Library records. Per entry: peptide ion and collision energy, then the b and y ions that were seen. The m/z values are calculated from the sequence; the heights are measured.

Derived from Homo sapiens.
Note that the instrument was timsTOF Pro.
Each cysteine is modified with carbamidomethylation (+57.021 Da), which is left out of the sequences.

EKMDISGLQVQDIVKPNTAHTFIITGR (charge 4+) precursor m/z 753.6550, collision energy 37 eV
```text
617.30   66 (b5)
664.36   77 (y12^2+)
704.33   83 (b6)
728.41   100 (y13^2+)
761.35   46 (b7)
807.47   85 (y7)
892.00   70 (y16^2+)
944.53   11 (y8)
956.03   76 (y17^2+)
1005.56   93 (y18^2+)
```

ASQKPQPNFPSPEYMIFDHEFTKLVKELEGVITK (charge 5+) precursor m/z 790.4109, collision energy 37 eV
```text
499.76   55 (b9^2+)
640.33   100 (b12^2+)
640.34   60 (b6)
646.38   57 (y6)
759.46   37 (y7)
851.44   7 (b8)
888.50   41 (y8)
993.55   41 (y17^2+)
998.51   62 (b9)
1016.60   36 (y9)
1115.67   13 (y10)
1123.63   21 (y19^2+)
1270.68   75 (y21^2+)
```

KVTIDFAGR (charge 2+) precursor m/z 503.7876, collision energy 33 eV
```text
232.14   55 (y2)
329.22   48 (b3)
442.30   30 (b4)
450.25   45 (y4)
565.27   40 (y5)
678.36   36 (y6)
779.40   100 (y7)
878.47   42 (y8)
```

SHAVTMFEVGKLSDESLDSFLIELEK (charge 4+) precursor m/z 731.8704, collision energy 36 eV
```text
225.10   24 (b2)
296.14   100 (b3)
395.20   31 (b4)
496.25   89 (b5)
518.28   44 (y4)
627.29   91 (b6)
631.37   43 (y5)
859.91   82 (b16^2+)
903.40   69 (b8)
1093.58   59 (y9)
```

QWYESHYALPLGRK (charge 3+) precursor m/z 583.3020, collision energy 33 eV
```text
473.32   34 (y4)
570.37   100 (y5)
683.46   74 (y6)
717.38   54 (y12^2+)
754.49   68 (y7)
917.56   48 (y8)
1141.65   25 (y10)
```

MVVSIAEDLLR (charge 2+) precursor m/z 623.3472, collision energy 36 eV
```text
330.18   73 (b3)
401.29   56 (y3)
417.22   57 (b4)
516.31   25 (y4)
645.36   54 (y5)
716.39   100 (y6)
829.48   72 (y7)
916.51   98 (y8)
1015.58   34 (y9)
```